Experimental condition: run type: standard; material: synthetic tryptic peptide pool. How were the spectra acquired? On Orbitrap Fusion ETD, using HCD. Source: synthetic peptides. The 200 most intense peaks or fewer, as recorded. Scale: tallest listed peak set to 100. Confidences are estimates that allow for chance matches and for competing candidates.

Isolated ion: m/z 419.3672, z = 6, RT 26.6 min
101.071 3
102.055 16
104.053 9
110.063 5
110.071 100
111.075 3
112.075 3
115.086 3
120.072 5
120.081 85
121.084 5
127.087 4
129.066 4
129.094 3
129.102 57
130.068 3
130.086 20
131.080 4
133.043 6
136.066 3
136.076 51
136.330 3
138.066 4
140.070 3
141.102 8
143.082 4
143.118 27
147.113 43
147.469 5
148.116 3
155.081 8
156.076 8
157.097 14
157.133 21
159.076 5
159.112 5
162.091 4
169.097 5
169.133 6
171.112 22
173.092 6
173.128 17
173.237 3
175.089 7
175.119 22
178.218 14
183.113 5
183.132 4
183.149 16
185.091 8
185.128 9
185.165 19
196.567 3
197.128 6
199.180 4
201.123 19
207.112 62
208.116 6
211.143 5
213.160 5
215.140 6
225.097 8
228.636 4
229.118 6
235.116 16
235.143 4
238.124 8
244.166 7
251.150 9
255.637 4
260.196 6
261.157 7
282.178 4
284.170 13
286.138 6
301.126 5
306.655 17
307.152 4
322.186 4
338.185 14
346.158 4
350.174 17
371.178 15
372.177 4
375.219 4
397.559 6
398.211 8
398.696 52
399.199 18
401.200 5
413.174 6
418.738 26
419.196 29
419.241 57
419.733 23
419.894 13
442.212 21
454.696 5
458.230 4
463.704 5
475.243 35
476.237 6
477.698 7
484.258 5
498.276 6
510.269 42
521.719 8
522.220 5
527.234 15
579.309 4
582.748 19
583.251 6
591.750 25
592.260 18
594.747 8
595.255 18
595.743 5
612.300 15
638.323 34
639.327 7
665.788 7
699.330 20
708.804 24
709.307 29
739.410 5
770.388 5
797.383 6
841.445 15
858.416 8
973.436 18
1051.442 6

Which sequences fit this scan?
SFESVDRDDHVEVLSPSHHYR, secure, 99%

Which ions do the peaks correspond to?
110.071: imm(H)
120.081: imm(F)
207.112: a2
398.696: y6(2+)
136.076: imm(Y)
475.243: y3
709.307: b12(2+) 13C
708.804: b12(2+)
175.119: y1
442.212: y7(2+)
699.330: y5
201.123: int(LS)
185.165: int(VL-CO)
399.199: y6(2+) 13C
306.655: y4(2+)
173.128: int(LS-CO)
350.174: y5(2+)
102.055: imm(E)
612.300: y4
338.185: y2
157.097: int(SP-CO)
225.097: int(SH)
238.124: y3(2+)
858.416: b15(2+)
185.091: int(SP)
594.747: b10(2+)
229.118: int(VE)
208.116: a2 13C
1051.442: b9
183.113: int(LS-H2O)
213.160: int(VL)
301.126: int(HY)
121.084: imm(F) 13C
458.230: int(SVDR)
307.152: y4(2+) 13C
111.075: imm(H) 13C

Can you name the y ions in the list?
y1, y2, y3, y4, y5, y6 and y7.

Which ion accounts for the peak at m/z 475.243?
The peak at m/z 475.243 belongs to y3, i.e. the last 3 residues (HYR), charge 1+.